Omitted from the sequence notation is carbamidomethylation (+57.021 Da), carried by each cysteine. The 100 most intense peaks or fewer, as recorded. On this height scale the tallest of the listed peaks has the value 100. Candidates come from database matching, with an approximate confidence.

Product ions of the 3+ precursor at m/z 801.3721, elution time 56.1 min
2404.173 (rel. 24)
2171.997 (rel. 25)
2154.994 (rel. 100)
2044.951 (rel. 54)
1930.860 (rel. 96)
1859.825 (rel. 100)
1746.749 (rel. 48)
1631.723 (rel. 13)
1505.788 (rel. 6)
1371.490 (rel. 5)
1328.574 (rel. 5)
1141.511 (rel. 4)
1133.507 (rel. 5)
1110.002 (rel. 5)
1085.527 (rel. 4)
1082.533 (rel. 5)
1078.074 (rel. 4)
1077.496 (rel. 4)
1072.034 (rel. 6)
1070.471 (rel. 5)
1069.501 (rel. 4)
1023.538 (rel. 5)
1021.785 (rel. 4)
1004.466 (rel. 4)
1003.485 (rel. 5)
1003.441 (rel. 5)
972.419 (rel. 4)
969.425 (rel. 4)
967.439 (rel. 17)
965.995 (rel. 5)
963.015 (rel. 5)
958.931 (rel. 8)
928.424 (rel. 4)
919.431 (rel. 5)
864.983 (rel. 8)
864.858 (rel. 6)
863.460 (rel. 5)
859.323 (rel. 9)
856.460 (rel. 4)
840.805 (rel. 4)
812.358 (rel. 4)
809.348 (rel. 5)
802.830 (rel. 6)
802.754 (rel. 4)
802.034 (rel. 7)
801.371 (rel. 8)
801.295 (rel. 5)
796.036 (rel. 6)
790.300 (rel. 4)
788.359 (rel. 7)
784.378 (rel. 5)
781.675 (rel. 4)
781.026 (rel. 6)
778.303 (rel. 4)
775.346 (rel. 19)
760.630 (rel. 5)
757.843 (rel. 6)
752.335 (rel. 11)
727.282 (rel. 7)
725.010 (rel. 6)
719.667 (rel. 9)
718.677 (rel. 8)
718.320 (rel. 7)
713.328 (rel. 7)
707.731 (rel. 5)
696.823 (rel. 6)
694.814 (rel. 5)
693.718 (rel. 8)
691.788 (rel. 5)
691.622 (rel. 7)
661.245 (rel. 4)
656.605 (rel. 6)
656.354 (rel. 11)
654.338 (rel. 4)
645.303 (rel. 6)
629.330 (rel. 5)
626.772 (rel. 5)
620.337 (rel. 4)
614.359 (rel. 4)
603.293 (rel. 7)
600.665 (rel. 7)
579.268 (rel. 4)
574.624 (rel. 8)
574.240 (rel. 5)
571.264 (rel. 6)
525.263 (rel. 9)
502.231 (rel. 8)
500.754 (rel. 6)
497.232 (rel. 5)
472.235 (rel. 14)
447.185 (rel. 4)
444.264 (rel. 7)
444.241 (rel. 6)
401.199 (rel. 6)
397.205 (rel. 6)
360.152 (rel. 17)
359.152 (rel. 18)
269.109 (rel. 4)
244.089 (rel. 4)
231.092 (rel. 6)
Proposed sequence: TEQLALDQDTFHDLGDHQYR (confident, 99%)
Chemical formula: C103H152N30O37; Monoisotopic mass: 2401.0935 Da; Precursor error: +0.4 ppm; Intensity explained: 51%; Bonds covered: 13 of 19; Observed mass: 2401.094 Da; Stretches of unproven order: T1-E2, T10-H12, H17-R20
Explained peaks: 231.092 b(2), 244.089 internal DQ, 359.152 b(3), 444.241 a(4), 472.235 b(4), 502.231 y(8)++, 525.263 b(5)-H2O, 603.293 y(4), 656.354 b(6), 694.814 y(11)++, 718.320 y(5), 752.335 y(12)++, 757.843 b(13)++, 775.346 y(6), 801.371 precursor+++, 864.858 y(14)-H2O++, 1003.441 y(8), 1077.496 y(18)-H2O++, 1631.723 y(13), 1746.749 y(14), 1859.825 y(15), 1930.860 y(16), 2154.994 y(18)-NH3, 2171.997 y(18)

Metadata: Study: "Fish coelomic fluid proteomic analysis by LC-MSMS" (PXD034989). The study characterises the proteome of rainbow trout coelomic fluid and looks for proteins that explain why salmonid eggs stay viable after ovulation. Coelomic fluid from three salmonid species was compared with ovarian fluid from non-salmonid fishes. Rainbow trout coelomic fluid was also fractionated by gel filtration and anion exchange, and the fractions that preserved egg viability were analysed. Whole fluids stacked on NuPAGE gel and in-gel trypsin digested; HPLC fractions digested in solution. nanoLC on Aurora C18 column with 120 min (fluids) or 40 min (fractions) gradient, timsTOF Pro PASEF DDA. The digestion used trypsin. MS/MS acquired on timsTOF Pro.